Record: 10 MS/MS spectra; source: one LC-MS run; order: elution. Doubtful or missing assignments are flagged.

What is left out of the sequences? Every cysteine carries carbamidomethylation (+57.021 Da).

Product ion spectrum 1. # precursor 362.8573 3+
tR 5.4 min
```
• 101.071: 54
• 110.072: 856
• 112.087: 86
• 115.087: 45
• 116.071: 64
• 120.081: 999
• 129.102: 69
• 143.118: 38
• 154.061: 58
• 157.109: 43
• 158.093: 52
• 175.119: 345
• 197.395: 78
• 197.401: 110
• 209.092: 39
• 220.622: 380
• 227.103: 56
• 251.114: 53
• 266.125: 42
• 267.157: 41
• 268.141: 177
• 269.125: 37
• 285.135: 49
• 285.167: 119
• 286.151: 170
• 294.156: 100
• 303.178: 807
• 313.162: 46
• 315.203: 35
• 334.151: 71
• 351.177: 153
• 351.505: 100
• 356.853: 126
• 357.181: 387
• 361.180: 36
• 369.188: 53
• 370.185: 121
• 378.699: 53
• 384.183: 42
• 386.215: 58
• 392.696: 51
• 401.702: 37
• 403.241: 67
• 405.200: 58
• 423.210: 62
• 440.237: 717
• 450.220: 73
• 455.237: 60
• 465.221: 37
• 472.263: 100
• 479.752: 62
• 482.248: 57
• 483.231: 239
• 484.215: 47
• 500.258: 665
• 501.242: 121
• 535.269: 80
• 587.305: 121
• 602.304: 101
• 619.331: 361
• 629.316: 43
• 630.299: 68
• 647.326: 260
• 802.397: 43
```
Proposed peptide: QRTNFHQR, confident, 99%
Mods: none; Elemental formula: C45H71N19O13; Calculated mass: 1085.5479 Da; Precursor neutral mass: 1085.550 Da
Peaks accounted for: y1 = 175.119, y2 = 303.178, y3 = 440.237, y3++ = 220.622, y4 = 587.305, y4++ = 294.156, y5++ = 351.177, y6 = 802.397, y6++ = 401.702, y7++ = 479.752, b2 = 285.167, b3 = 386.215, b4 = 500.258, b5 = 647.326, b6++ = 392.696, y1-H2O = 157.109, y1-NH3 = 158.093, y2-NH3 = 286.151, y3-NH3 = 423.210, b2-H2O = 267.157, b2-NH3 = 268.141, b3-NH3 = 369.188, b4-H2O = 482.248, b4-NH3 = 483.231, b5-H2O = 629.316, b5-NH3 = 630.299, b6-NH3++ = 384.183, a1 = 101.071, a4 = 472.263, a5 = 619.331, precursor-H2O+++ = 356.853, precursor-NH3+++ = 357.181, internal-HQ = 266.125, internal-FH = 285.135, immonium H = 110.072, immonium R-NH3 = 112.087, immonium F = 120.081

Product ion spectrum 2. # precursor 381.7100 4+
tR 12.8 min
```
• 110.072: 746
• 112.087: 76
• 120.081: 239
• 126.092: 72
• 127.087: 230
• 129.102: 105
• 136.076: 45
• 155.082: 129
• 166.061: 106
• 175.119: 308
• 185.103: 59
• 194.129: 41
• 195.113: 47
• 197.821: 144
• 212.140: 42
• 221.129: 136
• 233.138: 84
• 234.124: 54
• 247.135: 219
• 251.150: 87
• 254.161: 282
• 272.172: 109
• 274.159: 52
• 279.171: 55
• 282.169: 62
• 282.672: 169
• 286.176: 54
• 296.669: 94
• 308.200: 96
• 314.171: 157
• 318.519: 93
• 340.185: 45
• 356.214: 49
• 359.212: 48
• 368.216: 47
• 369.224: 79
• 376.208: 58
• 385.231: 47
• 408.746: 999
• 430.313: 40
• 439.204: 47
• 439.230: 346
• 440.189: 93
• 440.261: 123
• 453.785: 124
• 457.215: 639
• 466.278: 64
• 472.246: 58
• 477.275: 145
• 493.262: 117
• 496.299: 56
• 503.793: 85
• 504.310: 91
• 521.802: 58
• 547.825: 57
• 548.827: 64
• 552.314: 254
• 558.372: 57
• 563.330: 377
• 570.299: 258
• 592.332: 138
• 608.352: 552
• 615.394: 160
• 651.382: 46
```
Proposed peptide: QRGDIHPRPPPPR via the M+1 peak, fairly confident, 85%
Mods: none; Elemental formula: C66H107N25O17; Calculated mass: 1521.8277 Da; Precursor neutral mass: 1522.811 Da (M+1 peak)
Peaks accounted for: y1 = 175.119, y2 = 272.172, y3 = 369.224, y4 = 466.278, y5 = 563.330, y5++ = 282.169, y7++ = 408.746, y8++ = 477.275, y8+++ = 318.519, y9+++ = 356.214, b4 = 457.215, b5 = 570.299, y2-H2O = 254.161, b4-H2O = 439.204, b4-NH3 = 440.189, b8-NH3++ = 472.246, internal-PP = 195.113, internal-IH = 251.150, immonium H = 110.072, immonium R-NH3 = 112.087, y5++ 13C = 282.672

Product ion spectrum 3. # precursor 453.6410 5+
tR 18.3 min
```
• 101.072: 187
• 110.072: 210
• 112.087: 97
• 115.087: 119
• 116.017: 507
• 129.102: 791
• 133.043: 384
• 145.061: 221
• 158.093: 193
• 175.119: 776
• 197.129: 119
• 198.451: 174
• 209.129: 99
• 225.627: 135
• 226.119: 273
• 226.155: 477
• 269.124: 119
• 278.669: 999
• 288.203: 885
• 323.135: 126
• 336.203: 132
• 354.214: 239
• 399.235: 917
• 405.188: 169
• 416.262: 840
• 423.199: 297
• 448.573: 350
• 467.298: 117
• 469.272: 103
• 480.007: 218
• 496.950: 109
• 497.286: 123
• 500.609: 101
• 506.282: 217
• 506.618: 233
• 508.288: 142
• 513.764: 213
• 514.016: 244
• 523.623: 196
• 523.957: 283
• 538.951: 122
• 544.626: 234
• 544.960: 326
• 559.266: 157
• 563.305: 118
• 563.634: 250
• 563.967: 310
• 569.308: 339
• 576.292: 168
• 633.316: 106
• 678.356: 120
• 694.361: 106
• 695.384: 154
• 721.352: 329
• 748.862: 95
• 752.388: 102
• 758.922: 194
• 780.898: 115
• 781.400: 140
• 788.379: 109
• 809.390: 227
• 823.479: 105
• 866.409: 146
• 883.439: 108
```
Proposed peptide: KPQLNNKPQRPSQN[Deamidated]GCQIR, fairly confident, 90%
Mods: deamidation on N14; Elemental formula: C93H158N34O30S; Calculated mass: 2263.1604 Da; Precursor neutral mass: 2263.169 Da
Peaks accounted for: y1 = 175.119, y2 = 288.203, y3 = 416.262, y4 = 576.292, y5 = 633.316, y12++ = 721.352, b2 = 226.155, b3 = 354.214, b4 = 467.298, b6 = 695.384, b7 = 823.479, b13++ = 758.922, b13+++ = 506.282, b14+++ = 544.626, b15+++ = 563.634, y1-NH3 = 158.093, y3-NH3 = 399.235, y4-NH3 = 559.266, b2-NH3 = 209.129, b3-H2O = 336.203, b6-NH3 = 678.356, internal-PQ = 226.119, internal-PQRPSQ = 694.361, immonium Q = 101.072, immonium R-NH3 = 112.087, immonium C(cam) = 133.043, b13+++ 13C = 506.618, b14+++ 13C = 544.960, b15+++ 13C = 563.967

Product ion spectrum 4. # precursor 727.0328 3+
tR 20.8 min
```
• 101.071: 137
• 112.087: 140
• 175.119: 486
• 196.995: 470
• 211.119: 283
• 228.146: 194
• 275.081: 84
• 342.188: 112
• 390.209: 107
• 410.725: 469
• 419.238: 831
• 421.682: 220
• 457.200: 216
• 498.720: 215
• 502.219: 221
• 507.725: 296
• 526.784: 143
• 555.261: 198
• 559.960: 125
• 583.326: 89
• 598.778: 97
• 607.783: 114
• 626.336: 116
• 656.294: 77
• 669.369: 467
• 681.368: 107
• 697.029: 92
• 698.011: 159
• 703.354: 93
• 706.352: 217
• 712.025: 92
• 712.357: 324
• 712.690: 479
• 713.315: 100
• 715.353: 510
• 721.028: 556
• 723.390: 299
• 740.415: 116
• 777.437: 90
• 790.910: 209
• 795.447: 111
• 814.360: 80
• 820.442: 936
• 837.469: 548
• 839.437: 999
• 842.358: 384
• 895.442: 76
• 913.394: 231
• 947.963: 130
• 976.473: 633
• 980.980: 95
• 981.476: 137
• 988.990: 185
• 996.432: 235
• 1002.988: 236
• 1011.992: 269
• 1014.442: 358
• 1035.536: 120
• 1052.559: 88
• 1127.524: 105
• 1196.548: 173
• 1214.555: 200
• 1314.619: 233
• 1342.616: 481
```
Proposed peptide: ARGGCPGGEATLSQPPPRGGTR, confident, 99%
Mods: only the fixed ones; Elemental formula: C88H147N33O30S; Calculated mass: 2178.0712 Da; Precursor neutral mass: 2178.077 Da
Peaks accounted for: y1 = 175.119, y4 = 390.209, y7 = 740.415, y8 = 837.469, y8++ = 419.238, y10 = 1052.559, y10++ = 526.784, y11++ = 583.326, y13++ = 669.369, y16++ = 790.910, y17++ = 839.437, y19++ = 947.963, y20++ = 976.473, y21+++ = 703.354, b2 = 228.146, b4 = 342.188, b5 = 502.219, b7 = 656.294, b8 = 713.315, b9 = 842.358, b9++ = 421.682, b10 = 913.394, b10++ = 457.200, b11 = 1014.442, b11++ = 507.725, b12 = 1127.524, b13 = 1214.555, b13++ = 607.783, b14 = 1342.616, b18++ = 895.442, b21++ = 1002.988, y6-NH3 = 626.336, y7-NH3 = 723.390, y8-NH3 = 820.442, y8-NH3++ = 410.725, y10-NH3 = 1035.536, b2-NH3 = 211.119, b11-H2O = 996.432, b11-H2O++ = 498.720, b12-H2O++ = 555.261, b13-H2O = 1196.548, b13-H2O++ = 598.778, a9 = 814.360, a14 = 1314.619, precursor-H2O+++ = 721.028, internal-GGC = 275.081, immonium Q = 101.071, immonium R-NH3 = 112.087

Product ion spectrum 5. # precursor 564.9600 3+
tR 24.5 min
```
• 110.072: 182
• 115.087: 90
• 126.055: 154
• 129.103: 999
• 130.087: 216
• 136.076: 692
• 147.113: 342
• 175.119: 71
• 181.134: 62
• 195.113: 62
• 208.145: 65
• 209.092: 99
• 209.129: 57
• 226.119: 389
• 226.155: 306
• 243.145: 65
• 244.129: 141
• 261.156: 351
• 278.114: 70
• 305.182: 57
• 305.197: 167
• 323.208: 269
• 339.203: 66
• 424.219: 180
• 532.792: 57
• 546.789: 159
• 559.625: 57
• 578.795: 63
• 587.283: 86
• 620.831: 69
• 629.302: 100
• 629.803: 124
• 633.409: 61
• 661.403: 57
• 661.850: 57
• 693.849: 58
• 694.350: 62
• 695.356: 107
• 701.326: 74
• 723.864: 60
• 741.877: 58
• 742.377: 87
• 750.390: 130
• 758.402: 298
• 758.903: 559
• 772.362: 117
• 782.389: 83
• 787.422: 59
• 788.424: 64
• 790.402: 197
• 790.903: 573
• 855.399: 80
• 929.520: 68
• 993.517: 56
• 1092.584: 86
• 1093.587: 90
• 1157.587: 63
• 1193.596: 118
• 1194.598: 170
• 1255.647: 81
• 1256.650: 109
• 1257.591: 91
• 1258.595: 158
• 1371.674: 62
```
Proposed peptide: KPPKPQ[Deamidated]LMANYYNK, fairly confident, 85%; or KPPKPQLMANYYNK via the M+1 peak, doubtful, 5%
Either deamidation, or the instrument picked a heavier isotope.
Mods: deamidation on Q6; Elemental formula: C78H121N19O21S; Calculated mass: 1691.8705 Da; Precursor neutral mass: 1691.858 Da
Peaks accounted for (first sequence): y1 = 147.113, y2 = 261.156, y3 = 424.219, y4 = 587.283, y5 = 701.326, y6 = 772.362, b2 = 226.155, b3 = 323.208, b6++ = 339.203, y1-H2O = 129.103, y1-NH3 = 130.087, y2-H2O = 243.145, y2-NH3 = 244.129, b2-H2O = 208.145, b2-NH3 = 209.129, b3-H2O = 305.197, immonium Y = 136.076

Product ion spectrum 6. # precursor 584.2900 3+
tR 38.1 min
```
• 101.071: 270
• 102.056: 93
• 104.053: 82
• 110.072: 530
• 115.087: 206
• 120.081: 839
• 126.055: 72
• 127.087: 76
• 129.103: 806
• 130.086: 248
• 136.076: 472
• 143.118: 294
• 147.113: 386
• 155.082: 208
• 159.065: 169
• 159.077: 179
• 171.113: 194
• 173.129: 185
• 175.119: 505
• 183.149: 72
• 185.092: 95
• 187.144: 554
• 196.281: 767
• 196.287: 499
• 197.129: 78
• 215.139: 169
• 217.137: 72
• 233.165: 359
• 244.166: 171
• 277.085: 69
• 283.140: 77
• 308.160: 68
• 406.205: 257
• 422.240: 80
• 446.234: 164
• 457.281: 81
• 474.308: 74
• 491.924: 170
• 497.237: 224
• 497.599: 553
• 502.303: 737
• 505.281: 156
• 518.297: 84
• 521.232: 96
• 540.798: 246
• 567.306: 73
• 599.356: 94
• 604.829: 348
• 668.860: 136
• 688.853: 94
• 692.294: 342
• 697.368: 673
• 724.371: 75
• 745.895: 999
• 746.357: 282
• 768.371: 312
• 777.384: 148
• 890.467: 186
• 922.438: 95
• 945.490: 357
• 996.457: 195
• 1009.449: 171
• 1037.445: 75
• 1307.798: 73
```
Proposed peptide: [Acetyl]-MSPGQKSSLIEEFQK, fairly confident, 90%
Mods: acetylation on the N-terminus; Elemental formula: C76H123N19O26S; Calculated mass: 1749.8607 Da; Precursor neutral mass: 1749.848 Da
Peaks accounted for: y1 = 147.113, y3 = 422.240, y10++ = 604.829, y11++ = 668.860, y12++ = 697.368, y13++ = 745.895, y13+++ = 497.599, y1-H2O = 129.103, y1-NH3 = 130.086, y12-NH3++ = 688.853, internal-PGQ = 283.140, immonium Q = 101.071, immonium E = 102.056, immonium M = 104.053, immonium F = 120.081

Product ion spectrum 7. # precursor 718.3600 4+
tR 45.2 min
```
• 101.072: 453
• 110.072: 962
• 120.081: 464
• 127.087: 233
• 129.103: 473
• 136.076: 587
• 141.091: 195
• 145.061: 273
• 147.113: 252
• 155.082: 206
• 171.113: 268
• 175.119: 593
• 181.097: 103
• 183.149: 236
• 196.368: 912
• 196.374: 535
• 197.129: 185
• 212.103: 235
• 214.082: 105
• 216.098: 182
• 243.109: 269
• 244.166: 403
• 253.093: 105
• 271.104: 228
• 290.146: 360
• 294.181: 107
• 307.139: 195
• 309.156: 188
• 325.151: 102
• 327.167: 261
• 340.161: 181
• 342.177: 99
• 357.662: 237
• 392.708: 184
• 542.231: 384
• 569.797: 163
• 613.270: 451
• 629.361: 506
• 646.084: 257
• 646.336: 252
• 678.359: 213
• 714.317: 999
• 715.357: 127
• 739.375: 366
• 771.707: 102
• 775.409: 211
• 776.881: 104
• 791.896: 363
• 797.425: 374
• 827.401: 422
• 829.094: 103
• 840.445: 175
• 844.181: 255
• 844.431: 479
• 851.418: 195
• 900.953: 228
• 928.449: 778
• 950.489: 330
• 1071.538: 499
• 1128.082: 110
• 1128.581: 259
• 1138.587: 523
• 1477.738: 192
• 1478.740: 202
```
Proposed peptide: GSSGPTQINQVVSHPNQPLTITAHDDR via the M+1 peak, tentative, 60%; or GSSGPTQ[Deamidated]INQVVSHPNQPLTITAHDDR, doubtful, 25%
Either deamidation, or the instrument picked a heavier isotope.
Precursor neutral mass: 2869.411 Da (M+1 peak)
Peaks accounted for (first sequence): y1 = 175.119, y2 = 290.146, y4 = 542.231, y5 = 613.270, y5++ = 307.139, y6 = 714.317, y6++ = 357.662, y7 = 827.401, y8 = 928.449, y10 = 1138.587, y10++ = 569.797, y13 = 1477.738, y13++ = 739.375, y15++ = 851.418, y16++ = 900.953, y17++ = 950.489, y19++ = 1071.538, y20++ = 1128.082, b2 = 145.061, b3-H2O = 214.082, b4-H2O = 271.104, internal-GP-CO = 127.087, internal-GP = 155.082, internal-PN = 212.103, internal-NQ = 243.109, internal-HD = 253.093, internal-PTQ-H2O = 309.156, internal-PTQ = 327.167, internal-PNQ = 340.161, internal-NQV = 342.177, immonium Q = 101.072, immonium H = 110.072, y20++ 13C = 1128.581, y13 13C = 1478.740

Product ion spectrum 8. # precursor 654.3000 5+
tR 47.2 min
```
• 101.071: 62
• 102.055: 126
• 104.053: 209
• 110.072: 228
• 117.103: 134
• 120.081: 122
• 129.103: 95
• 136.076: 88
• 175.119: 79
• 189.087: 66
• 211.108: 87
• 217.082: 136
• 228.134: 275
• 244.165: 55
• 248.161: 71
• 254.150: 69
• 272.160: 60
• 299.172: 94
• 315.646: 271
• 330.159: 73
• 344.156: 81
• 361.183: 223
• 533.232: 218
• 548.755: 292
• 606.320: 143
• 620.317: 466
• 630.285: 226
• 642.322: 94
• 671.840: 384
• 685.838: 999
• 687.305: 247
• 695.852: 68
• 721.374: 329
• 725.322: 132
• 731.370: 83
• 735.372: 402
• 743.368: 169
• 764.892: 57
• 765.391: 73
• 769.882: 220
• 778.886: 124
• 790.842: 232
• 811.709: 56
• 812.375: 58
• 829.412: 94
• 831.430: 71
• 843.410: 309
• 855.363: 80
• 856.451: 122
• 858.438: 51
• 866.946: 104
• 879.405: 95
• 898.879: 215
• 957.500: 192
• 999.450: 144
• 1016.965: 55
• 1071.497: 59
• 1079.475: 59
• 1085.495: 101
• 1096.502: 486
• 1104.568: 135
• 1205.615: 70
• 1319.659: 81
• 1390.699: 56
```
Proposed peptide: [Acetyl]-MRPGTGAERGGLM[Oxidation]VSEMESHPPSQGPGDGER, leaning, 80%; or [Acetyl]-M[Oxidation]RPGTGAERGGLMVSEMESHPPSQGPGDGER, doubtful, 5%
The peaks do not settle the modification site.
Precursor neutral mass: 3266.464 Da
Peaks accounted for (first sequence): y1 = 175.119, y3 = 361.183, y5 = 533.232, y6 = 630.285, y6++ = 315.646, y7 = 687.305, y7++ = 344.156, y10 = 999.450, y11 = 1096.502, y11++ = 548.755, y14++ = 725.322, y15++ = 790.842, y16++ = 855.363, y17++ = 898.879, b2 = 330.159, y11-NH3 = 1079.475, internal-GGL = 228.134, immonium Q = 101.071, immonium E = 102.055, immonium M = 104.053, immonium H = 110.072

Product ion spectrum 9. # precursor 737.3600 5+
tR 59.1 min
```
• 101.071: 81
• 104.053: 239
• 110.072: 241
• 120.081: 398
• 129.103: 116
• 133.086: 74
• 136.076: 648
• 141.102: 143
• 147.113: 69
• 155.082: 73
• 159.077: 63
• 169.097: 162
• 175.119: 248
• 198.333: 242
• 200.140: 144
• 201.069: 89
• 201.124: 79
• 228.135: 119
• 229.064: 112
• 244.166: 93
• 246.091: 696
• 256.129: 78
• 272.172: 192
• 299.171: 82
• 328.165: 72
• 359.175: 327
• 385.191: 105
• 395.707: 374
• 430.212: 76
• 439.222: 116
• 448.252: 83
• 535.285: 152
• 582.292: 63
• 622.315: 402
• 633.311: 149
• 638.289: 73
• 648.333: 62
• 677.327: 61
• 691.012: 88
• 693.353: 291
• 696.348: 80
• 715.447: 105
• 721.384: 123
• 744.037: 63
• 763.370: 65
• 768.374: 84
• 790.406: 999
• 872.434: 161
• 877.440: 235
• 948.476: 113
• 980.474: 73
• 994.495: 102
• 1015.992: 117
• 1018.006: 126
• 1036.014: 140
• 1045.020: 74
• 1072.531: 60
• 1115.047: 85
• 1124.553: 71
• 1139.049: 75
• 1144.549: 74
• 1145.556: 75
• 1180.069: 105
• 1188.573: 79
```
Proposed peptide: MNLASEPQEVLHIGSAHNRSAM[Oxidation]PFTASPASSTTAR, fairly confident, 90%
Mods: oxidation on M22; Elemental formula: C154H248N48O53S2; Calculated mass: 3681.7628 Da; Precursor neutral mass: 3681.764 Da
Peaks accounted for: y1 = 175.119, y4 = 448.252, y5 = 535.285, y6 = 622.315, y7 = 693.353, y8 = 790.406, y8++ = 395.707, y9 = 877.440, y9++ = 439.222, y10 = 948.476, b2 = 246.091, b3 = 359.175, b4 = 430.212, b2-NH3 = 229.064, internal-PA-CO = 141.102, internal-AS = 159.077, internal-PA = 169.097, internal-NL-CO = 200.140, internal-NL = 228.135, internal-ASP = 256.129, internal-NLA = 299.171, immonium Q = 101.071, immonium M = 104.053, immonium H = 110.072, immonium F = 120.081

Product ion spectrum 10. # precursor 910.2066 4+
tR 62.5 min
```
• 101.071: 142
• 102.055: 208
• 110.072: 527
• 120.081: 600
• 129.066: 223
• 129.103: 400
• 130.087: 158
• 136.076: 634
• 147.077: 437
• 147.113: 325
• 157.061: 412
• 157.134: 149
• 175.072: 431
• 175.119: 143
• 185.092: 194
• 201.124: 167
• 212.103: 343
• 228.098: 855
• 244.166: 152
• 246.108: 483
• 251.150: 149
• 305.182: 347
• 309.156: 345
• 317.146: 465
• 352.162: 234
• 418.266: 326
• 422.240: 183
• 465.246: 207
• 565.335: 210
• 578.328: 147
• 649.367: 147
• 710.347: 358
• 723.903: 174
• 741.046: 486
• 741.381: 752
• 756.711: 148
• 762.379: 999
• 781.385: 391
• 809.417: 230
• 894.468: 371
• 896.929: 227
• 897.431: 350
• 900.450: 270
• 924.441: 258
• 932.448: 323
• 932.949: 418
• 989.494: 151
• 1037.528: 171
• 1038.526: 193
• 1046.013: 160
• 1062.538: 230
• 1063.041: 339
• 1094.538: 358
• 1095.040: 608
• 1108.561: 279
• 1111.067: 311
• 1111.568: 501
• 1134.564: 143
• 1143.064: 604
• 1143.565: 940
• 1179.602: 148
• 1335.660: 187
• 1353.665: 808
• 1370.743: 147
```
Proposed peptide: SSAALDVHIGSLSDPPNIAGLSHFCEHM[Oxidation]LFLGTK, fairly confident, 90%
Mods: oxidation on M28; Elemental formula: C160H249N43O50S2; Calculated mass: 3636.7705 Da; Precursor neutral mass: 3636.797 Da
Peaks accounted for: y1 = 147.113, y3 = 305.182, y4 = 418.266, y5 = 565.335, y15++ = 896.929, y16++ = 932.448, y18++ = 1046.013, y19++ = 1094.538, y20++ = 1143.064, y20+++ = 762.379, b2 = 175.072, b3 = 246.108, b4 = 317.146, b8 = 781.385, b9 = 894.468, b11 = 1038.526, b14 = 1353.665, y1-H2O = 129.103, y1-NH3 = 130.087, y4-NH3++ = 201.124, y16-CH4SO++ = 900.450, y19-CH4SO++ = 1062.538, y20-CH4SO++ = 1111.067, b2-H2O = 157.061, b3-H2O = 228.098, b14-H2O = 1335.660, b23-H2O++ = 1111.568, a2 = 147.077, internal-AG-CO = 101.071, internal-AG = 129.066, internal-PN = 212.103, internal-HI = 251.150, internal-PPN = 309.156, internal-DVH = 352.162, internal-PPNI = 422.240, internal-LDVH = 465.246, immonium E = 102.055, immonium H = 110.072, immonium F = 120.081, y15++ 13C = 897.431, y16++ 13C = 932.949, y19-CH4SO++ 13C = 1063.041, y19++ 13C = 1095.040, y20++ 13C = 1143.565

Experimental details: Species: Homo sapiens. Experimental condition: strain: HEK293; material: cells; fraction: 02. Digestion was done with trypsin. Fragmentation: HCD.